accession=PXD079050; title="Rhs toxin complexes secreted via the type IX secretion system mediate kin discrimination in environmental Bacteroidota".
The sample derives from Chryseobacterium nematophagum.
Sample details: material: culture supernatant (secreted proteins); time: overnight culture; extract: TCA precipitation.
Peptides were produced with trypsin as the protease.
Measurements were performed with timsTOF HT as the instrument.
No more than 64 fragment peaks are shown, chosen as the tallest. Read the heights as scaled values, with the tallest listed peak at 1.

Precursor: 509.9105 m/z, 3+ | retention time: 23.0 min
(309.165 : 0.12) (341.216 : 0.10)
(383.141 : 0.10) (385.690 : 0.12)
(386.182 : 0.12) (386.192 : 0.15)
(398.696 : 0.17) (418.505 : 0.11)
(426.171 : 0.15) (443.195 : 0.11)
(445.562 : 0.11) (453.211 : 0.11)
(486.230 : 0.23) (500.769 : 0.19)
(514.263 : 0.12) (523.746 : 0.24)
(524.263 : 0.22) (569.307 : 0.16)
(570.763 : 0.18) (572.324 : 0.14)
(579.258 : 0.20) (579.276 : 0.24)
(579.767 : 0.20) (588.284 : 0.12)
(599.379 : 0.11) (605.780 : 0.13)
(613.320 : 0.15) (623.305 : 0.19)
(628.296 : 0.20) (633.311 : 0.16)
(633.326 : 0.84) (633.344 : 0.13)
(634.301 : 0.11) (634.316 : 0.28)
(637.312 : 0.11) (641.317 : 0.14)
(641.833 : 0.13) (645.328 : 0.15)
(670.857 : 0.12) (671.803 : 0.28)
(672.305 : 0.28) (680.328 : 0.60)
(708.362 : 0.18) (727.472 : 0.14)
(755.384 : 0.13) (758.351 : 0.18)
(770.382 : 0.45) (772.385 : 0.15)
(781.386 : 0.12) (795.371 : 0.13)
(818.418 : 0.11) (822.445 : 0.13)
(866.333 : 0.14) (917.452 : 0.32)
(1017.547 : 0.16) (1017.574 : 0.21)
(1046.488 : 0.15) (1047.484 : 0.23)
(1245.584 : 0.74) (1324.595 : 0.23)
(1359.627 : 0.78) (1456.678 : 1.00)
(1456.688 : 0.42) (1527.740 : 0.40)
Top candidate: APNAQEFHEETVR 99%
Chemical formula: C65H98N20O23; Theoretical neutral mass: 1526.7114 Da; Bonds covered: 7 of 12; Order taken from the database: A4-Q5, E9-R13
Explained peaks: 633.33 y5 | 770.38 y6 +H | 385.69 y6²⁺ | 917.45 y7 +F | 1046.49 y8 +E | 523.75 y8²⁺ | 1245.58 y10 +AQ | 623.31 y10²⁺ | 1359.63 y11 +N | 680.33 y11²⁺ | 1456.68 y12 +P | 486.23 y12³⁺ | 758.35 b7 | 579.26 y9-NH3²⁺ | 671.80 y11-NH3²⁺ | 672.31 y11-NH3²⁺ iso1